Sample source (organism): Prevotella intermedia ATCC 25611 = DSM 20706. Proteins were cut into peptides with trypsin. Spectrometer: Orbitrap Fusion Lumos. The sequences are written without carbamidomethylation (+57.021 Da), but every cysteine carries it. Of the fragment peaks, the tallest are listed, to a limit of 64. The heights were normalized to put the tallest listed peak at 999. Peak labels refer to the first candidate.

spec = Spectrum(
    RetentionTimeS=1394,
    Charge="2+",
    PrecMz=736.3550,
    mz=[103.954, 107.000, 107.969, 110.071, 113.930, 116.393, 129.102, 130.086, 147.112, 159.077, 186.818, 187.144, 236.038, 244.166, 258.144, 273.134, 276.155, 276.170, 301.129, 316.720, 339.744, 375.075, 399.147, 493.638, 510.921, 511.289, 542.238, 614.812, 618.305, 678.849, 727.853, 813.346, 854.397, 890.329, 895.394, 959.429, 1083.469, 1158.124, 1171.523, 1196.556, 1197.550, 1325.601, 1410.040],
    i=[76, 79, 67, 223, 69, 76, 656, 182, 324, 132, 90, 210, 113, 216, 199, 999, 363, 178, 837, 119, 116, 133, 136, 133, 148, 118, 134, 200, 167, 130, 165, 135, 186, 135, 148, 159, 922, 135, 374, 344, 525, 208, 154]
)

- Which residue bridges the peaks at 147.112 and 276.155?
  The spacing comes out at 129.043. That corresponds to glutamate (E), residue mass 129.043.

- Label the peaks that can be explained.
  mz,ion
147.112,y1+
276.155,y2+
618.305,y5+
959.429,y8+
614.812,y10++
854.397,b7+
1083.469,b9+
542.238,b9++
1196.556,b10+
1325.601,b11+
129.102,y1-H2O+
130.086,y1-NH3+
258.144,y2-H2O+

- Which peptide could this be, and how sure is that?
  1. NEIRPEDNDIEK, very high

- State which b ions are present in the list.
  b7, b9, b10 and b11.

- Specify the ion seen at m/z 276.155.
  m/z 276.155 represents y2+, namely the last 2 residues (EK), charge 1+.

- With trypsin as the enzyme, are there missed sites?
  No.

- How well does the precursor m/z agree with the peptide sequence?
  The m/z calculates to 736.3548, so the error is +0.3 ppm.